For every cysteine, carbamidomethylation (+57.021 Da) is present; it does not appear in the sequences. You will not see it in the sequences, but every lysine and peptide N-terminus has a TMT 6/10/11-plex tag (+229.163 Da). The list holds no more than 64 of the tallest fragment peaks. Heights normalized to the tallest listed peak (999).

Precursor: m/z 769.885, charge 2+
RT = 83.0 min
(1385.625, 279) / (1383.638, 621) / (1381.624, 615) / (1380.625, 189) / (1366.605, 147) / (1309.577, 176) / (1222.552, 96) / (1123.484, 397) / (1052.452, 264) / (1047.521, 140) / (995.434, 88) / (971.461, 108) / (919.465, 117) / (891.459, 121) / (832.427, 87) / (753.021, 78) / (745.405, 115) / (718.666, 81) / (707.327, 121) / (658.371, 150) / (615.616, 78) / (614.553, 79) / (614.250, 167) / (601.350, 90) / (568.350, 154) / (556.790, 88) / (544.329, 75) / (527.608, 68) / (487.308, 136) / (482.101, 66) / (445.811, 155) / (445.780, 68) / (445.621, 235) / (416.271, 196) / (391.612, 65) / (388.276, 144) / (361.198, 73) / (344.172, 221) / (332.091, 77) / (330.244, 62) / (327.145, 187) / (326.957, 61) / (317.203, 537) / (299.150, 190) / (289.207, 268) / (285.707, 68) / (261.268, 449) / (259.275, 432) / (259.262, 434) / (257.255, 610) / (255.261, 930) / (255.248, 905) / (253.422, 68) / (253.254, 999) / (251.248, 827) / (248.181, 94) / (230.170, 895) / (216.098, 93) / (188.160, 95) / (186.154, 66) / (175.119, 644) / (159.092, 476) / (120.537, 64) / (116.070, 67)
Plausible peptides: {"SVAGGGSSSAGMWR": "99%"}
Modifications: only the fixed ones
Theoretical neutral mass: 1537.7510 Da
From protein: Protein transport protein SEC61 subunit beta (MGAL_10B027958, A0A8B6HF43)
Location: 47-60
Organism: Mytilus galloprovincialis
Neutral mass: 1537.755 Da
Stretches of unproven order: A10-G11
Interpreted peaks:
(1385.625, 279) [none] / (1383.638, 621) [none] / (1381.624, 615) [none] / (1380.625, 189) [none] / (1366.605, 147) [none] / (1309.577, 176) [none] / (1222.552, 96) [y13] / (1123.484, 397) [y12] / (1052.452, 264) [y11] / (1047.521, 140) [b11] / (995.434, 88) [y10] / (971.461, 108) [none] / (919.465, 117) [b9] / (891.459, 121) [none] / (832.427, 87) [b8] / (753.021, 78) [none] / (745.405, 115) [b7] / (718.666, 81) [none] / (707.327, 121) [y6] / (658.371, 150) [b6] / (615.616, 78) [none] / (614.553, 79) [none] / (614.250, 167) [none] / (601.350, 90) [b5] / (568.350, 154) [none] / (556.790, 88) [none] / (544.329, 75) [b4] / (527.608, 68) [none] / (487.308, 136) [b3] / (482.101, 66) [none] / (445.811, 155) [none] / (445.780, 68) [none] / (445.621, 235) [none] / (416.271, 196) [b2] / (391.612, 65) [none] / (388.276, 144) [a2] / (361.198, 73) [y2] / (344.172, 221) [y2-NH3] / (332.091, 77) [none] / (330.244, 62) [none] / (327.145, 187) [none] / (326.957, 61) [none] / (317.203, 537) [b1] / (299.150, 190) [none] / (289.207, 268) [a1] / (285.707, 68) [none] / (261.268, 449) [none] / (259.275, 432) [none] / (259.262, 434) [none] / (257.255, 610) [none] / (255.261, 930) [none] / (255.248, 905) [none] / (253.422, 68) [none] / (253.254, 999) [none] / (251.248, 827) [none] / (248.181, 94) [none] / (230.170, 895) [cleaved tag] / (216.098, 93) [internal SAG] / (188.160, 95) [none] / (186.154, 66) [none] / (175.119, 644) [y1] / (159.092, 476) [immonium W] / (120.537, 64) [none] / (116.070, 67) [none]

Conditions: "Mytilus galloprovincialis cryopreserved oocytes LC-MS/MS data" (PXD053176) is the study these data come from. Derived from Mytilus galloprovincialis. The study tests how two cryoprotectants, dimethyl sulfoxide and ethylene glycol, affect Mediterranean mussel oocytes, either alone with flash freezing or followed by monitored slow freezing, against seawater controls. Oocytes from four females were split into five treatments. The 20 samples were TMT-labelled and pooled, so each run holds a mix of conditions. Sample details: material: oocytes; multiplexed conditions: seawater control, DMSO 1.5 M, ethylene glycol 1.5 M, each cryoprotectant with flash freezing or monitored slow freezing; fraction: 7. Cleavage enzyme: trypsin. Tandem mass spectra were obtained on LTQ Orbitrap Elite.